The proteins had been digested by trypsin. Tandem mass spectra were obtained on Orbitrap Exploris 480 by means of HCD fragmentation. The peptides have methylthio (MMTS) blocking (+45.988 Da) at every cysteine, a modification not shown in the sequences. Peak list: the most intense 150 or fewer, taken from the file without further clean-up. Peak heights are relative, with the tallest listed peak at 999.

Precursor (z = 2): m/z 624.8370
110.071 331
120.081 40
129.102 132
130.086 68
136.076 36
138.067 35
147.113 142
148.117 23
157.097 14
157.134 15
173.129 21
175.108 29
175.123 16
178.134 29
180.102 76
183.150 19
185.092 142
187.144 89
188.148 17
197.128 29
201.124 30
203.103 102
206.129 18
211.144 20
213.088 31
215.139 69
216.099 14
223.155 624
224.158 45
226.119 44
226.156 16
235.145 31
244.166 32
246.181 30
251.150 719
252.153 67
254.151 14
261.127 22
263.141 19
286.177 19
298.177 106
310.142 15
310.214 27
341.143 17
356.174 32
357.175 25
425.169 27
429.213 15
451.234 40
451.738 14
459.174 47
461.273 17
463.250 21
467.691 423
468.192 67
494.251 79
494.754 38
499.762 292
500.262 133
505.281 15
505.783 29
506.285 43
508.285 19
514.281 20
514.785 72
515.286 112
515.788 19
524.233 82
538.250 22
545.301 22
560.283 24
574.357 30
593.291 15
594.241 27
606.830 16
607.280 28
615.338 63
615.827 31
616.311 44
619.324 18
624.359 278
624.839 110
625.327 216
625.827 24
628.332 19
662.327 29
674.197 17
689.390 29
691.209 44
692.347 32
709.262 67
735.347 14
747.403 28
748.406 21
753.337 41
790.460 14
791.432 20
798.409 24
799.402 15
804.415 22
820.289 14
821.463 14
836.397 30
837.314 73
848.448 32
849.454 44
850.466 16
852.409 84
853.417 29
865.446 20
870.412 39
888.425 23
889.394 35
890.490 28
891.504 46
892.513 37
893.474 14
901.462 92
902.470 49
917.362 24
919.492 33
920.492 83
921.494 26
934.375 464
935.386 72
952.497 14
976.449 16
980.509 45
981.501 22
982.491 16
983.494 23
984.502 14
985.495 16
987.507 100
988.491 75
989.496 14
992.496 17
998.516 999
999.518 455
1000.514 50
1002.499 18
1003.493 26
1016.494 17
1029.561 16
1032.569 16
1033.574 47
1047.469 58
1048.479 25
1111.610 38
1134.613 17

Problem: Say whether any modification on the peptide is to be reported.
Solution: No, nothing to report.

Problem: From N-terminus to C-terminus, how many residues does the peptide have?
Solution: It contains 11 residues.

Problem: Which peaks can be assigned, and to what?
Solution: 110.071 (immonium H); 129.102 (y1-H2O); 130.086 (y1-NH3); 147.113 (y1); 148.117 (y1 M+1); 173.129 (internal LS-CO); 183.150 (internal LP-CO); 185.092 (internal PD-CO); 201.124 (internal LS); 211.144 (internal LP); 213.088 (internal PD); 216.099 (internal SQ); 223.155 (a2); 224.158 (a2 M+1); 246.181 (y2); 251.150 (b2); 252.153 (b2 M+1); 310.142 (internal PPD); 425.169 (internal PPDD); 429.213 (b8-H2O++); 451.234 (y8++); 451.738 (y8++ M+1); 461.273 (y4); 499.762 (y9++); 500.262 (y9++ M+1); 538.250 (internal PPDDL); 560.283 (b5); 574.357 (y5); 615.827 (parent-H2O++); 689.390 (y6); 804.415 (y7); 901.462 (y8); 902.470 (y8 M+1); 980.509 (y9-H2O); 998.516 (y9); 999.518 (y9 M+1); 1000.514 (y9 M+2); 1003.493 (b9); 1111.610 (y10)

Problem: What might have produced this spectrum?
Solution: HLPPDDLSQVK
Estimated confidence: secure

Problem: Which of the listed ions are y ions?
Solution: y1, y2, y4, y5, y6, y7, y8, y9 and y10.

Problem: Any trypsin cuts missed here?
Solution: There are none.

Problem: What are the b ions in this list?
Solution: b2, b5 and b9.